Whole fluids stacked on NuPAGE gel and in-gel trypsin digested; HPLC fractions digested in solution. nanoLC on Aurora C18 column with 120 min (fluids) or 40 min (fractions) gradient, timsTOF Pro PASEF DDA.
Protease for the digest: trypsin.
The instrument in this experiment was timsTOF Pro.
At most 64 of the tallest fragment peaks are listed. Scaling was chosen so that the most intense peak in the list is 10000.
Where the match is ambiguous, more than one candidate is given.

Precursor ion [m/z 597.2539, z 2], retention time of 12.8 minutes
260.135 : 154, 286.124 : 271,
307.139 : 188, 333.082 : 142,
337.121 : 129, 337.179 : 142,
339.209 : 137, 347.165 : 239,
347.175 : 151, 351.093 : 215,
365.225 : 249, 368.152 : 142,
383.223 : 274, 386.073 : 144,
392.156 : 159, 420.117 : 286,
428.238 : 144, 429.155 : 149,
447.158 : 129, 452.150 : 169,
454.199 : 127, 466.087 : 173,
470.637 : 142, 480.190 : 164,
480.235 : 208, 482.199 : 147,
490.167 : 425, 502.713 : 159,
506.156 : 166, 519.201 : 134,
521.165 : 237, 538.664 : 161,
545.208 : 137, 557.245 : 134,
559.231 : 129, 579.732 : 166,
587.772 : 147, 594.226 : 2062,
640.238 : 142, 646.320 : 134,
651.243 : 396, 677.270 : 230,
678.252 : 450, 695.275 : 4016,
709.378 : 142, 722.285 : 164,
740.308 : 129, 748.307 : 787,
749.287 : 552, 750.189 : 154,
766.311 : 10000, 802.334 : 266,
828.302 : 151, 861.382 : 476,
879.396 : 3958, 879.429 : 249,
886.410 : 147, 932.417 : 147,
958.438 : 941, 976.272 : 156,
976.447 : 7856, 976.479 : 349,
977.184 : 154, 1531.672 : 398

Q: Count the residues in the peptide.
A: 11 amino acid residues.

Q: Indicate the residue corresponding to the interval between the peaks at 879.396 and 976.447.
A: A gap of 97.051 fits proline (P), residue mass 97.053.

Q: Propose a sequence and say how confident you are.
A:
  GC(+57.02)PLATSC(+57.02)GDR (confidence 0.99)

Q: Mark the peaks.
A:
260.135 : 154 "?", 286.124 : 271 "?",
307.139 : 188 "?", 333.082 : 142 "internal-C(+57.02)GD",
337.121 : 129 "?", 337.179 : 142 "?",
339.209 : 137 "?", 347.165 : 239 "y(3)",
347.175 : 151 "?", 351.093 : 215 "?",
365.225 : 249 "?", 368.152 : 142 "?",
383.223 : 274 "?", 386.073 : 144 "?",
392.156 : 159 "?", 420.117 : 286 "internal-SC(+57.02)GD",
428.238 : 144 "?", 429.155 : 149 "?",
447.158 : 129 "?", 452.150 : 169 "?",
454.199 : 127 "?", 466.087 : 173 "?",
470.637 : 142 "?", 480.190 : 164 "?",
480.235 : 208 "?", 482.199 : 147 "?",
490.167 : 425 "y(4)-NH3", 502.713 : 159 "?",
506.156 : 166 "?", 519.201 : 134 "?",
521.165 : 237 "?", 538.664 : 161 "?",
545.208 : 137 "?", 557.245 : 134 "?",
559.231 : 129 "?", 579.732 : 166 "?",
587.772 : 147 "?", 594.226 : 2062 "y(5)",
640.238 : 142 "?", 646.320 : 134 "?",
651.243 : 396 "?", 677.270 : 230 "y(6)-H2O",
678.252 : 450 "y(6)-NH3", 695.275 : 4016 "y(6)",
709.378 : 142 "?", 722.285 : 164 "?",
740.308 : 129 "?", 748.307 : 787 "y(7)-H2O",
749.287 : 552 "y(7)-NH3", 750.189 : 154 "?",
766.311 : 10000 "y(7)", 802.334 : 266 "?",
828.302 : 151 "?", 861.382 : 476 "y(8)-H2O",
879.396 : 3958 "y(8)", 879.429 : 249 "?",
886.410 : 147 "?", 932.417 : 147 "?",
958.438 : 941 "y(9)-H2O", 976.272 : 156 "?",
976.447 : 7856 "y(9)", 976.479 : 349 "?",
977.184 : 154 "?", 1531.672 : 398 "?"

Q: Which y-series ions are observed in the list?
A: y3, y5, y6, y7, y8 and y9.

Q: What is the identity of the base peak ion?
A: You are looking at y(7) at m/z 766.311, which corresponds to the last 7 residues (ATSCGDR), charge 1+.